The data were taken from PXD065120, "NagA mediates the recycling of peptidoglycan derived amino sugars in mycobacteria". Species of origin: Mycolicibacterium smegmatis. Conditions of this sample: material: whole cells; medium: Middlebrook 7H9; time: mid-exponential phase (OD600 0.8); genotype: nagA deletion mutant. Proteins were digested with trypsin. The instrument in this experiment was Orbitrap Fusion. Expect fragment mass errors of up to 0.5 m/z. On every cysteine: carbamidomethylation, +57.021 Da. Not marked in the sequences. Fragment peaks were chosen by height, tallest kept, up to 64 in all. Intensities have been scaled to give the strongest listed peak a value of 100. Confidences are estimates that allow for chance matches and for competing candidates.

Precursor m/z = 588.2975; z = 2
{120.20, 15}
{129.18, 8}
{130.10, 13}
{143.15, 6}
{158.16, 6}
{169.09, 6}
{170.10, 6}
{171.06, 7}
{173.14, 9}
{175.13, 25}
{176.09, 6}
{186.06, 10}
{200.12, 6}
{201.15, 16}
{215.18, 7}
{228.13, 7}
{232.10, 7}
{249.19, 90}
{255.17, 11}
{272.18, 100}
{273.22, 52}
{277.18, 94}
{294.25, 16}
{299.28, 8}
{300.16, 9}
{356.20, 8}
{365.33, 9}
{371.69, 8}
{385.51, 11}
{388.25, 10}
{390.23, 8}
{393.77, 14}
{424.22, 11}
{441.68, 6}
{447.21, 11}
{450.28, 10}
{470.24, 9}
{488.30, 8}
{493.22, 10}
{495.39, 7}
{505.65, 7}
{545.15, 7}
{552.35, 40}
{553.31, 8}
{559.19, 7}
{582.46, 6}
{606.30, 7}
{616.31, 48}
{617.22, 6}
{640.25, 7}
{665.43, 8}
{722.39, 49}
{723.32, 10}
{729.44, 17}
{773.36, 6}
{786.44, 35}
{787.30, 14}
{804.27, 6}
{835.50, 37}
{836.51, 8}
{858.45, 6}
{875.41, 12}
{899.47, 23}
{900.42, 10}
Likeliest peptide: FELGLGAGHM[+15.9949]K
Certainty: 0.99
Calculated mass: 1174.5805 Da | Matched intensity: 42% | Observed mass: 1174.580 Da
Marked peaks: y2 294.25 | y4 488.30 | y5 559.19 | y6 616.31 | y7 729.44 | y7++ 365.33 | y8 786.44 | y8++ 393.77 | y9 899.47 | y9++ 450.28 | b2 277.18 | b3 390.23 | b4 447.21 | y1-H2O 129.18 | y1-NH3 130.10 | y4-H2O 470.24 | a2 249.19 | y8 isotope 787.30 | y9 isotope 900.42